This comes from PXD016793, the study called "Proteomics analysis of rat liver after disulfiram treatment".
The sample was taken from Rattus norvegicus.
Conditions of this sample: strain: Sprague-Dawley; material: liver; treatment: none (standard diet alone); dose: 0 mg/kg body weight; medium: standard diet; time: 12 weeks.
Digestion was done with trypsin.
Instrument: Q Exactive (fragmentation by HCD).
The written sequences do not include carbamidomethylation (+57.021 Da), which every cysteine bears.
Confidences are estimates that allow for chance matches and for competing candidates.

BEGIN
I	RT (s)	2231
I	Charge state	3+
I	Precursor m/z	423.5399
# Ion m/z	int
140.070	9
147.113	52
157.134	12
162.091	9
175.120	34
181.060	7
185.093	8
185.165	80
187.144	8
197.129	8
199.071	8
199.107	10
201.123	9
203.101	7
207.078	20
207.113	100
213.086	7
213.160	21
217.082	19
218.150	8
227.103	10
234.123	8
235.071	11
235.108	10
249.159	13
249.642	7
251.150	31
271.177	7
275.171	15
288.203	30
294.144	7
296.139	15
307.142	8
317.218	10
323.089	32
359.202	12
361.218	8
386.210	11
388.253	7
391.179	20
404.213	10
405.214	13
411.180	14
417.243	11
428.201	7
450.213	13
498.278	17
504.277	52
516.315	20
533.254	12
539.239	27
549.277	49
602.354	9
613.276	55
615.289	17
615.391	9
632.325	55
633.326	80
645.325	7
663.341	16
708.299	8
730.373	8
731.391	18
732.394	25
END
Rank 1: LHCQPESELR - confident, 99%
Formula: C52H85N17O18S
Calculated monoisotopic mass: 1267.5979 Da
Precursor mass error: -0.0 ppm
Explained intensity: 23%
Cleavages seen: 8 of 9
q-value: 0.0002
Protein: 2-oxo-4-hydroxy-4-carboxy-5-ureidoimidazoline decarboxylase (Urad, M0RCU5)
Organism: Rattus norvegicus
Ions assigned:
* 175.120 = y1+
* 288.203 = y2+
* 417.243 = y3+
* 504.277 = y4+
* 633.326 = y5+
* 730.373 = y6+
* 251.150 = b2+
* 411.180 = b3+
* 539.239 = b4+
* 271.177 = y2-NH3+